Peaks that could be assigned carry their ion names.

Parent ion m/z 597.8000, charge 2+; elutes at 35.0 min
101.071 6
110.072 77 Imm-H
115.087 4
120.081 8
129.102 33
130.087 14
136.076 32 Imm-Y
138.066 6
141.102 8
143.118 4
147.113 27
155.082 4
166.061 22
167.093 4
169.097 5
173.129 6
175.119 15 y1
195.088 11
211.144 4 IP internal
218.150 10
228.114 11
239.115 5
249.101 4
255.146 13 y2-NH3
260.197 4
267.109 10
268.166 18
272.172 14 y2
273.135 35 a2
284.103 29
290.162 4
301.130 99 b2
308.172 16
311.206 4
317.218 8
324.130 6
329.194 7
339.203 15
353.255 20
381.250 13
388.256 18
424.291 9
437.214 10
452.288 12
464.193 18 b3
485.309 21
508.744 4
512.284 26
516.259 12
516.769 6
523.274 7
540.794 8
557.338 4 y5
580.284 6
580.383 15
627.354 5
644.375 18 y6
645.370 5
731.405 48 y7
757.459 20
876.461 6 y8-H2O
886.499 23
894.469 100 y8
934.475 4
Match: YHYSSATIPR (0.99)
Mods: none; Monoisotopic mass: 1193.5829 Da; Precursor error: +2.1 ppm; Intensity explained: 46%; Protein match: Transmembrane protein 178B (TMEM178B, H3BS89); Position in protein: 138-147; Measured neutral mass: 1193.585 Da
Apparently also in the isolation window: LGHELQQAGLK, 2+, precursor 597.34. Ions: 147.113 y1, 260.197 y2, 308.172 b3, 317.218 y3, 388.256 y4, 437.214 b4, 757.459 y7, 886.499 y8, 934.475 b9

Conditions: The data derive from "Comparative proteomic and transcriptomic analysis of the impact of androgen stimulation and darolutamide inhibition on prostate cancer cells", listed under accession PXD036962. Sample from Homo sapiens. Sample details: strain: VCaP; material: prostate cancer cell line. Digestion of the proteins employed trypsin. Measured on Q Exactive Plus (HCD).